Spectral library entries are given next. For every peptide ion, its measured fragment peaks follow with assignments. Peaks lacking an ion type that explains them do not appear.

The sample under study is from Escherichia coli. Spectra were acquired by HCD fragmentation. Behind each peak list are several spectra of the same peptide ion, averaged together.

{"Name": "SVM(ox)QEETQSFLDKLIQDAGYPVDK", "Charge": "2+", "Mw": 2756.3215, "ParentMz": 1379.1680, "mz": [101.071, 120.081, 129.102, 130.087, 136.076, 147.113, 244.129, 262.143, 312.155, 458.260, 621.321, 678.343, 749.374, 864.413, 960.482, 969.019, 975.445, 992.463, 1019.526, 1075.534, 1105.555, 1148.562, 1204.097, 1212.613, 1461.757], "y": [308, 684, 657, 484, 616, 227, 188, 344, 237, 1000, 125, 124, 306, 299, 169, 132, 178, 269, 142, 124, 217, 363, 271, 203, 135], "ion": ["immonium Q", "immonium F", "y1-H2O", "y1-NH3", "immonium Y", "y1", "y2-H2O", "y2", "int PVD", "y4", "y5", "y6", "y7", "y8", "y17-NH3²⁺", "y17²⁺", "y9-NH3", "y9", "y18²⁺", "y19-NH3²⁺", "y10", "y20²⁺", "y21-NH3²⁺", "y21²⁺", "y13"]}
Conf.: 98%

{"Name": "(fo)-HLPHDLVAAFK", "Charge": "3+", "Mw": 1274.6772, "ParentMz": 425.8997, "mz": [120.081, 129.103, 130.087, 143.118, 147.113, 166.061, 171.113, 183.113, 201.124, 229.117, 235.121, 242.151, 251.151, 257.133, 261.135, 279.145, 294.181, 305.641, 314.646, 350.147, 365.219, 371.188, 420.722, 436.257, 463.229, 535.328, 565.288, 628.285, 633.340, 648.405, 741.363, 763.432, 911.481], "y": [1000, 217, 182, 50, 190, 194, 38, 29, 144, 27, 98, 31, 48, 70, 19, 98, 81, 28, 144, 55, 37, 76, 33, 73, 35, 25, 168, 47, 18, 22, 19, 27, 20], "ion": ["immonium F", "y1-H2O", "y1-NH3", "int VA-CO", "y1", "b1", "int VA", "y3²⁺", "int DL-CO", "int DL", "int PH", "int VAA", "a2", "b4²⁺", "b2-H2O", "b2", "y2", "b5-H2O²⁺", "b5²⁺", "int PHD", "y3", "b6²⁺", "b7²⁺", "y4", "int LPHD", "y5", "b10²⁺", "b5", "int PHDLVA", "y6", "b6", "y7", "b8"]}
Conf.: 99%

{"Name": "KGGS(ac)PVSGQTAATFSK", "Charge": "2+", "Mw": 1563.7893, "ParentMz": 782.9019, "mz": [120.081, 129.102, 130.087, 147.113, 216.134, 234.146, 354.180, 381.216, 482.262, 497.755, 553.303, 568.307, 583.797, 624.336, 773.897, 910.460, 997.499, 1166.579, 1184.586, 1193.615], "y": [283, 500, 129, 293, 110, 492, 226, 324, 297, 147, 184, 191, 142, 105, 1000, 204, 354, 192, 137, 532], "ion": ["immonium F", "y1-H2O", "y1-NH3", "y1", "y2-H2O", "y2", "b4-H2O", "y3", "y4", "b11-H2O²⁺", "y5", "b6", "b13-H2O²⁺", "y6", "prec-H2O²⁺", "y9", "y10", "b13-H2O", "b13", "y12"]}
Conf.: 99%

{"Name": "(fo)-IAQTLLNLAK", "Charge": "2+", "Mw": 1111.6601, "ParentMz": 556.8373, "mz": [129.103, 130.087, 147.113, 185.129, 195.113, 200.140, 201.124, 213.124, 218.151, 299.172, 314.207, 323.172, 331.233, 341.181, 341.220, 424.217, 428.251, 441.773, 442.222, 445.278, 537.304, 671.442, 764.434, 772.497, 882.547, 883.526, 900.557], "y": [614, 394, 498, 227, 308, 156, 1000, 702, 335, 126, 64, 170, 262, 129, 282, 411, 102, 85, 80, 359, 138, 318, 64, 523, 90, 131, 69], "ion": ["y1-H2O", "y1-NH3", "y1", "a2", "b2-H2O", "y2-H2O", "y2-NH3", "b2", "y2", "int NLA", "y3-NH3", "b3-H2O", "y3", "b3", "int LLN", "b4-H2O", "y4-NH3", "y8-H2O²⁺", "b4", "y4", "b5-H2O", "y6", "b7-H2O", "y7", "y8-H2O", "y8-NH3", "y8"]}
Conf.: 99%